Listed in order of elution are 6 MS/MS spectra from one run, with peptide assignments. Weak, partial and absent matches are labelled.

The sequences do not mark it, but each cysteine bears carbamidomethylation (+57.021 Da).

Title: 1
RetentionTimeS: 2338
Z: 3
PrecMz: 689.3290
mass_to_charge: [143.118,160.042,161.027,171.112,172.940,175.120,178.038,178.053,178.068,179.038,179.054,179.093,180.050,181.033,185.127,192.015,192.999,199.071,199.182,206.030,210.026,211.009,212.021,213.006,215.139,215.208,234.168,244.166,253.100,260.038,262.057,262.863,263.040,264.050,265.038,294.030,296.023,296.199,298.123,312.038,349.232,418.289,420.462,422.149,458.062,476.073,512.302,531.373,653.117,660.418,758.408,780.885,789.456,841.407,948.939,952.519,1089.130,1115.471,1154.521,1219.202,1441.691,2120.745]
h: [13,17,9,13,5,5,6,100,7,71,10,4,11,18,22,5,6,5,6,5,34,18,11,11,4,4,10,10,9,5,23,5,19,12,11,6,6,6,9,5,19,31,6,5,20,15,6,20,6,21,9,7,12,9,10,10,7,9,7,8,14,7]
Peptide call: VASETHSEGSEYEELPK[+8.0142]R[+10.0083]
Confidence in the match: 90%
Marked peaks:
* 143.118 = a2+
* 171.112 = b2+
* 185.127 = y1+
* 418.289 = y3+
* 531.373 = y4+
* 660.418 = y5+
* 789.456 = y6+
* 952.519 = y7+
* 1441.691 = y12+

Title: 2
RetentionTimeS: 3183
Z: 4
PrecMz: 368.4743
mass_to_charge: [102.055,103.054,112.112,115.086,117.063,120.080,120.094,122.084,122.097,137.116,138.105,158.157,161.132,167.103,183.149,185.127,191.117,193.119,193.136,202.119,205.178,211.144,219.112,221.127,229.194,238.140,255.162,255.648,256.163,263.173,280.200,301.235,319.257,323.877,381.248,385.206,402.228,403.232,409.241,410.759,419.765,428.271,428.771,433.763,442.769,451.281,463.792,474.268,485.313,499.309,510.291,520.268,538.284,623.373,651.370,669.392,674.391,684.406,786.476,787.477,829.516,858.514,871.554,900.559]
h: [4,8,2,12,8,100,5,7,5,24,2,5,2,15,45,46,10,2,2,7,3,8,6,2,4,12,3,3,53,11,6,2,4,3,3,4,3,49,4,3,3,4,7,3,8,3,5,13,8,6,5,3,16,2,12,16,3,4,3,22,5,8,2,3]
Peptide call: LR[+10.0083]EELK[+8.0142]PIAFAR[+10.0083]
Confidence in the match: 99%
Marked peaks:
* 102.055 = Imm-E
* 120.080 = Imm-F
* 183.149 = internal PI-CO
* 185.127 = y1+
* 191.117 = internal AF-CO
* 202.119 = y3++
* 211.144 = internal PI
* 219.112 = internal AF
* 256.163 = y2+
* 263.173 = b2-NH3+
* 280.200 = b2+
* 381.248 = a3+
* 403.232 = y3+
* 409.241 = b3+
* 410.759 = y7++
* 433.763 = b7-H2O++
* 442.769 = b7++
* 474.268 = y4+
* 499.309 = b8++
* 510.291 = a4+
* 520.268 = b4-H2O+
* 538.284 = b4+
* 623.373 = a5+
* 651.370 = b5+
* 684.406 = y6+
* 787.477 = b6+

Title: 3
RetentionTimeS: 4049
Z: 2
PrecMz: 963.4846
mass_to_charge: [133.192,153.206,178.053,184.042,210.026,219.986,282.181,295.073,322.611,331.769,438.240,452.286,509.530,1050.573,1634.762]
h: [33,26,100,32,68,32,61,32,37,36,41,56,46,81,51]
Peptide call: AGMSSNQSISSPVLDAVPR[+10.0083]
Confidence in the match: 60%
Marked peaks:
* 282.181 = y2+
* 452.286 = y4+
* 1050.573 = y10+

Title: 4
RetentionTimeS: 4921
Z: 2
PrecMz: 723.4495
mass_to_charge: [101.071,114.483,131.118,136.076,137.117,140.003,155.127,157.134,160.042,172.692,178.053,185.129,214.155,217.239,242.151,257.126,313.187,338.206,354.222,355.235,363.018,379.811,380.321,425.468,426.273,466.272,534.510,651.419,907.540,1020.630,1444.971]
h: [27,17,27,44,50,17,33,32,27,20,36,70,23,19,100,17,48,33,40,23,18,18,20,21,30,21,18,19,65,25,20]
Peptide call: LAIQLGAQALLGAAK[+8.0142]
Confidence in the match: 90%
Marked peaks:
* 101.071 = Imm-Q
* 137.117 = y1-H2O+
* 155.127 = y1+
* 157.134 = a2+
* 185.129 = b2+
* 242.151 = internal LGA
* 257.126 = internal GAQ
* 313.187 = internal AIQ
* 354.222 = y4+
* 355.235 = internal IQL
* 426.273 = b4+
* 651.419 = y7+
* 907.540 = y10+
* 1020.630 = y11+

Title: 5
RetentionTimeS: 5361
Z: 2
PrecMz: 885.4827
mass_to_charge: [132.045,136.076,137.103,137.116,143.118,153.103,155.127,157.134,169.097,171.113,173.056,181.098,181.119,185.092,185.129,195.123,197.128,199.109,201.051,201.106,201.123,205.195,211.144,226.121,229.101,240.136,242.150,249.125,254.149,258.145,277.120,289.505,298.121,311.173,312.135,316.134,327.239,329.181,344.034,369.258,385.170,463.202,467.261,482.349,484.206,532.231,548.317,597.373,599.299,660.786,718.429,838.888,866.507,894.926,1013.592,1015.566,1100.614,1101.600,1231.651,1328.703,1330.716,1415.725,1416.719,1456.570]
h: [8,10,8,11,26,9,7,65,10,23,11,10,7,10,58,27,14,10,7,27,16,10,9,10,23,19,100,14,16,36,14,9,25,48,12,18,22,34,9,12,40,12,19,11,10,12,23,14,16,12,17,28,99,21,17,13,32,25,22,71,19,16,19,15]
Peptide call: AIGLSPMSFPTADLTLK[+8.0142]
Confidence in the match: 99%
Marked peaks:
* 137.116 = y1-H2O+
* 155.127 = y1+
* 157.134 = a2+
* 185.129 = b2+
* 240.136 = internal GLS-H2O
* 242.150 = b3+
* 258.145 = internal GLS
* 298.121 = internal SPM-H2O
* 316.134 = internal SPM
* 369.258 = y3+
* 385.170 = internal PTAD
* 463.202 = internal PMSF
* 482.349 = y4+
* 597.373 = y5+
* 866.507 = y8+
* 1013.592 = y9+
* 1100.614 = y10+
* 1231.651 = y11+
* 1328.703 = y12+
* 1415.725 = y13+
* 1416.719 = y13+ isotope

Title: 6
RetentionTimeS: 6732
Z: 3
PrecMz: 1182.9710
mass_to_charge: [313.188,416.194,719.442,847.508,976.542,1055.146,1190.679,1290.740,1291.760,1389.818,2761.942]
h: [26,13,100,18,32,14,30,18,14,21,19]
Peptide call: YLCDEQK[+8.0142]ELQALYALQALVVTLEQPPNLLR[+10.0083]
Confidence in the match: 60%
Marked peaks:
* 313.188 = internal LQA
* 719.442 = y6+
* 847.508 = y7+
* 976.542 = y8+
* 1190.679 = y10+

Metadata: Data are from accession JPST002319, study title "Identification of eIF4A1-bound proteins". The sample comes from Homo sapiens. SILAC labelling (light naive, heavy SBP-eIF4A1); streptavidin pulldown from lysates; pulldowns pooled; LC-MS/MS on Q Exactive. Conditions of this sample: strain: HEK293; material: cells; extract: streptavidin pulldown; silac mix: light naive cells vs heavy SBP-tagged eIF4A1-expressing cells. Peptides were produced with trypsin as the protease. Acquisition was done on Q Exactive.